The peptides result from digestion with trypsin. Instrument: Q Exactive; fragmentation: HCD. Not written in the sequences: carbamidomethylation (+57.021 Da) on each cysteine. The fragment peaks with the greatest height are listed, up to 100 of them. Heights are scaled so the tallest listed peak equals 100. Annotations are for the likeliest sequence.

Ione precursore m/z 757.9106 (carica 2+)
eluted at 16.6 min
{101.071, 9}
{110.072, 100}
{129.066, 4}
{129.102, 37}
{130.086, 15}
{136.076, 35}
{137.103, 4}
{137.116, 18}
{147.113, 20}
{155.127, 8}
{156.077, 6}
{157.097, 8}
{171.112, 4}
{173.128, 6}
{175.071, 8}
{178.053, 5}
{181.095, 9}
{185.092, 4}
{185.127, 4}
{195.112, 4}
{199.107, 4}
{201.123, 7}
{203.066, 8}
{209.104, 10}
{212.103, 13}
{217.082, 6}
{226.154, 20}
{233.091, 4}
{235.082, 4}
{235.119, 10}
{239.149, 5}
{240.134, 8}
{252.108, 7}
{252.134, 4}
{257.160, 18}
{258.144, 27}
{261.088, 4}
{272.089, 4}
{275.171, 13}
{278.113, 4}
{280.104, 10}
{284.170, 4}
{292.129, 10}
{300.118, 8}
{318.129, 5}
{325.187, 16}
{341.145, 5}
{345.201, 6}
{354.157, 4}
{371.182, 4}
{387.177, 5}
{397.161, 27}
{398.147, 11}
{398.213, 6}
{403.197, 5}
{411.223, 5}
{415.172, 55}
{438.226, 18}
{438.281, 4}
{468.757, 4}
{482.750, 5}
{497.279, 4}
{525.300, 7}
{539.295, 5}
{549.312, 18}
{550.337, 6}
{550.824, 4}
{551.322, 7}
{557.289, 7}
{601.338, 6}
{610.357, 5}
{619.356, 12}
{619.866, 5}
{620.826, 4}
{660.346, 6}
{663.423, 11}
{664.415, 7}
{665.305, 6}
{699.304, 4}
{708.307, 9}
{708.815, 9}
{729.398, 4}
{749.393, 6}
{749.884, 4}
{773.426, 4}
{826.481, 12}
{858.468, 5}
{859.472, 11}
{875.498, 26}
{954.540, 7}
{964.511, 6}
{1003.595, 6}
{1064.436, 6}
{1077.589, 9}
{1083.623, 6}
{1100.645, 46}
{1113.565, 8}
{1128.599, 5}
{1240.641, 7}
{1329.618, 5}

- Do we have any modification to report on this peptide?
  None to report.

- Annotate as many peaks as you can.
  147.113 is y_1; 275.171 is y_2; 551.322 is y_4; 875.498 is y_7; 1003.595 is y_8; 1100.645 is y_9; 550.824 is y_9++; 619.356 is y_10++; 278.113 is b_2; 415.172 is b_3; 964.511 is b_8; 482.750 is b_8++; 1077.589 is b_9; 539.295 is b_9++; 1240.641 is b_10; 620.826 is b_10++; 129.102 is y_1-H2O; 130.086 is y_1-NH3; 257.160 is y_2-H2O; 258.144 is y_2-NH3; 858.468 is y_7-NH3; 1083.623 is y_9-NH3; 261.088 is b_2-NH3; 397.161 is b_3-H2O; 398.147 is b_3-NH3; 387.177 is a_3; 749.393 is parent-NH3++; 212.103 is int. PN; 226.154 is int. PK; 235.119 is int. HP; 252.108 is int. NH; 292.129 is int. YQ; 325.187 is int. PNL; 550.337 is int. PKPNL; 601.338 is int. PNLLY; 663.423 is int. PKPNLL; 101.071 is immonium Q; 110.072 is immonium H; 136.076 is immonium Y

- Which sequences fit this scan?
  1) YNHPKPNLLYQK (prob. 99%)